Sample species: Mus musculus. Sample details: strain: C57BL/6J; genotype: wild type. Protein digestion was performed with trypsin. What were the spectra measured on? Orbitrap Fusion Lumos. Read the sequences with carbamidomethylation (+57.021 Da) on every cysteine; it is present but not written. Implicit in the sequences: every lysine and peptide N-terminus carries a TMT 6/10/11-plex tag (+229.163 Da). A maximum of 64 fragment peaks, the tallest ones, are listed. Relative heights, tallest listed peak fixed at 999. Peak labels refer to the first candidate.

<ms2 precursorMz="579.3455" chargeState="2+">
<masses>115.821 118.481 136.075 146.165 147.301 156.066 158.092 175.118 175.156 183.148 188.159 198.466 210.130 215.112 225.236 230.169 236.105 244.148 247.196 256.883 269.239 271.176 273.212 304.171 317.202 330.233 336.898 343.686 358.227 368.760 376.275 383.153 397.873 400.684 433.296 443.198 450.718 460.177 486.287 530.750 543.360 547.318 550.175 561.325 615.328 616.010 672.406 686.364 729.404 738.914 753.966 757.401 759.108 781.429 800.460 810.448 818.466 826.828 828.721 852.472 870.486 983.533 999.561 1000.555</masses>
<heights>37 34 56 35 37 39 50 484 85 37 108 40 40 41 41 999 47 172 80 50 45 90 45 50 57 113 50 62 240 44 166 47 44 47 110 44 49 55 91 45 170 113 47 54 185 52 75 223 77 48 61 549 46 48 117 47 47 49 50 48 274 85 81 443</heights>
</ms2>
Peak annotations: 175.12 -> y1 +R; 543.36 -> y5; 672.41 -> y6 +E; 800.46 -> y7 +Q; 358.23 -> b1 +Q; 486.29 -> b2 +Q; 615.33 -> b3 +E; 686.36 -> b4 +A; 757.40 -> b5 +A; 870.49 -> b6 +L; 158.09 -> y1-NH3; 271.18 -> y2-NH3; 852.47 -> b6-H2O; 330.23 -> a1; 729.40 -> a5; 230.17 -> intact tag
Possible sequences:
- QQEAALIR | high
Molecular formula: C47[13C]4H89N14[15N]O15 | Calculated mass: 1156.6767 Da | Error: -0.2 ppm | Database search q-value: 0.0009 | Measured neutral mass: 1156.676 Da | Residues the ladder does not order: none